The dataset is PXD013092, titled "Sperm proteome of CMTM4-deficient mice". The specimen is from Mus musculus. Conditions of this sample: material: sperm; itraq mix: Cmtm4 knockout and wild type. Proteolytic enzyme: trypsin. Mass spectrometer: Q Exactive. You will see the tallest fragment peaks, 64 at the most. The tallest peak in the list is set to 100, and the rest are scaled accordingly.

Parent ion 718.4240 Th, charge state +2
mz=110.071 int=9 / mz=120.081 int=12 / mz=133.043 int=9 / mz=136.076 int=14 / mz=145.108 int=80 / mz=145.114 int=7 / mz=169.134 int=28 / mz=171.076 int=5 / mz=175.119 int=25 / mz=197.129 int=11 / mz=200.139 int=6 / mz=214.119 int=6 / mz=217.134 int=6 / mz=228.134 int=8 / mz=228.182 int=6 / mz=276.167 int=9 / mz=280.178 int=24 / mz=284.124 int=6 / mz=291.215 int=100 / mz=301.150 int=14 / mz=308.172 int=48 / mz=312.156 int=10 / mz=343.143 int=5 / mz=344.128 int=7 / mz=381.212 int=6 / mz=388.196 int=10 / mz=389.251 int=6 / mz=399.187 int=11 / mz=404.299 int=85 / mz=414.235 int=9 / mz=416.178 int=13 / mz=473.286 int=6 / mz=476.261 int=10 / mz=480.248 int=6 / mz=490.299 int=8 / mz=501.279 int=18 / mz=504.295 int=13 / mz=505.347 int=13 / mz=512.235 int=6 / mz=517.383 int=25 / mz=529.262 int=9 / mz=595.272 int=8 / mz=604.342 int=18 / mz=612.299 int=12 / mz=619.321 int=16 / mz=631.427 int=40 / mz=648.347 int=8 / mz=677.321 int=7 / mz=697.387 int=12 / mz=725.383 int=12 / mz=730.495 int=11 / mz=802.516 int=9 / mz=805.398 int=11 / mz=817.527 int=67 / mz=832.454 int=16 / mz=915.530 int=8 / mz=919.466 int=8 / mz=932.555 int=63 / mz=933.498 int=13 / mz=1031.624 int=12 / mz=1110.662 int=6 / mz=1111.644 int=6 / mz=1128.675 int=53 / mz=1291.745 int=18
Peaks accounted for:
136.076	immonium Y
145.108	intact tag
169.134	internal PV-CO
197.129	internal PV
200.139	internal NI-CO
214.119	internal VN
228.134	internal NI
280.178	a1+
291.215	y1+
301.150	internal SVN
308.172	b1+
312.156	internal PVN(+0.98)
399.187	internal PVN(+0.98)S
404.299	y2+
414.235	internal SVNI
416.178	internal N(+0.98)SVN
504.295	b3+
517.383	y3+
612.299	internal PVN(+0.98)SVN
619.321	b4+
631.427	y4+
730.495	y5+
817.527	y6+
915.530	y7-NH3+
919.466	b7+
932.555	y7+
1031.624	y8+
1110.662	y9-H2O+
1111.644	y9-NH3+
1128.675	y9+
Hits: {"(+144.10)-YPVN(+0.98)SVNILK(+144.10)": "99%"}
Modifications: an iTRAQ 4-plex tag on the N-terminus, deamidation on N4 and an iTRAQ 4-plex tag on K10 | Molecular formula: C61[13C]6H110N14[15N]2O18 | Error: +0.6 ppm | Bonds covered: 9 of 9 | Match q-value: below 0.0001 | Protein: T-complex protein 1 subunit alpha (Tcp1, P11983) | Residues: 190-199 | Observed mass: 1434.833 Da | Residues the ladder does not order: none